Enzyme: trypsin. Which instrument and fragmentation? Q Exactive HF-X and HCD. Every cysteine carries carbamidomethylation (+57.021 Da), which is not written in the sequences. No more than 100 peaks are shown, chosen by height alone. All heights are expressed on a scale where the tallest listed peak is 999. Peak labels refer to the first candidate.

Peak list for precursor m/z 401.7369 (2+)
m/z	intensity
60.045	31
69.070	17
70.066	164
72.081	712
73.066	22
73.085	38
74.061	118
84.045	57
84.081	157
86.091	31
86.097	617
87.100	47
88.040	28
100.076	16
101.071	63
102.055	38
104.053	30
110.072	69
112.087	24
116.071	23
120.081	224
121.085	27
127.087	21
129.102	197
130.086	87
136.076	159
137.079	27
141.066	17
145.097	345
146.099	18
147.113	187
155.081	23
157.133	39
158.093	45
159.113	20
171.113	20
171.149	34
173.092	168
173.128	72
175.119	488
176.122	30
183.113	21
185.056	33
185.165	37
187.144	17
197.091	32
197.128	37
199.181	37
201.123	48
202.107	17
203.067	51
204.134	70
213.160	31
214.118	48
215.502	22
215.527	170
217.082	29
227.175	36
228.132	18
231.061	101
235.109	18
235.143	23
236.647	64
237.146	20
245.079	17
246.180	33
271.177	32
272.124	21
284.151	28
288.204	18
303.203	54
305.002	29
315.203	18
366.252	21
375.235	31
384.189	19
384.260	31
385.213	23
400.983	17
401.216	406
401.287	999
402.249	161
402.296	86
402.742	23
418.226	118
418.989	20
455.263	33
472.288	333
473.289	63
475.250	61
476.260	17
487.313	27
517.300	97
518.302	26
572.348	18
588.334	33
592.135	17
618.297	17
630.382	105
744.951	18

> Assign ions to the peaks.
y1 +K at 147.113, y2 +V at 246.180, y3 +G at 303.203, y4 +N[Deamidated] at 418.226, y5 +V at 517.300, y6 +I at 630.382, b2 +TA at 173.092, y1-H2O at 129.102, y1-NH3 at 130.086, b2-H2O at 155.081, a1 at 74.061, a2 at 145.097, int VN[Deamidated]G at 272.124, V immonium at 72.081, K-NH3 immonium at 84.081, L/I immonium at 86.097, V immonium isotope at 73.085, L/I immonium isotope at 87.100, a2 isotope at 146.099, y5 isotope at 518.302

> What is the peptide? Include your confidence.
TAIVN[Deamidated]GVK (almost certain, 99%)

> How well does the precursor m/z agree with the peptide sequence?
The calculated value is m/z 401.7371, and the resulting error is -0.5 ppm.

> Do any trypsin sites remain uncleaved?
No site was missed.

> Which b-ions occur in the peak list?
b2.

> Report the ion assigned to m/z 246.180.
The ion at m/z 246.180 is y2, corresponding to the last 2 residues (VK), charge 1+.